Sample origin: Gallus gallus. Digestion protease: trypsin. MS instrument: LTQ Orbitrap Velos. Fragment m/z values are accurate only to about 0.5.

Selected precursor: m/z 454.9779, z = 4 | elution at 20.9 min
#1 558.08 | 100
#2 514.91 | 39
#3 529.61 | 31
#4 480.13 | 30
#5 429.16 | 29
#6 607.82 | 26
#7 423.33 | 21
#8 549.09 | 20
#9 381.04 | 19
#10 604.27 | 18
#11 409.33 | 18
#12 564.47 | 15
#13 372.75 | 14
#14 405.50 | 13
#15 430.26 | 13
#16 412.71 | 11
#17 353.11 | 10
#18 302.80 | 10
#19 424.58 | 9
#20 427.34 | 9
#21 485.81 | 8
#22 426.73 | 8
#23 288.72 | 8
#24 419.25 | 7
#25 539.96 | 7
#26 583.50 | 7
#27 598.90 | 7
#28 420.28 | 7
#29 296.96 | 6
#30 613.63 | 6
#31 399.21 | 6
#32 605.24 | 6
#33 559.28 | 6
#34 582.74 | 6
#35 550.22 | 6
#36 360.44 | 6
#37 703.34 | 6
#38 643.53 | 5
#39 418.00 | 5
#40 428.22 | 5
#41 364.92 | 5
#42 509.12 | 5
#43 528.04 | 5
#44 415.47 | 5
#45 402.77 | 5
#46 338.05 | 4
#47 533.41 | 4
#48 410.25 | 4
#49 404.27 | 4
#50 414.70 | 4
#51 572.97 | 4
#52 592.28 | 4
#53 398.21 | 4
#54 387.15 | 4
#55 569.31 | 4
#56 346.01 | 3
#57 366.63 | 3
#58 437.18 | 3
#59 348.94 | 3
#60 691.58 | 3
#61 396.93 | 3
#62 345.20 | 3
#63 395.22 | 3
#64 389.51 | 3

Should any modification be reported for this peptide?
Yes, as follows: oxidation on M3 and carbamidomethylation on C4.

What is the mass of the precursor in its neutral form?
The neutral mass is 1815.882 Da, from (m/z − 1.00728) × 4.

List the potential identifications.
AGM[+15.9949]C[+57.0215]PAVGSSPTRPTRR
ID confidence: probable

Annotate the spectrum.
485.81 = y8++; 529.61 = y9++; 558.08 = y10++; 607.82 = y11++; 405.50 = y11+++; 429.16 = y12+++; 514.91 = y14+++; 604.27 = b6; 703.34 = b7; 381.04 = b8++; 424.58 = b9++; 605.24 = b6 M+1

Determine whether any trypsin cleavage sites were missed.
The peptide has 1, after R16.

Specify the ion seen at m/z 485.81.
Ion: y8++. m/z: 485.81. Corresponds to the last 8 residues (SPTRPTRR), charge 2+.

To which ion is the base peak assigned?
m/z 558.08: y10++, the last 10 residues (GSSPTRPTRR), charge 2+.

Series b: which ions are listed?
b6, b7, b8 and b9.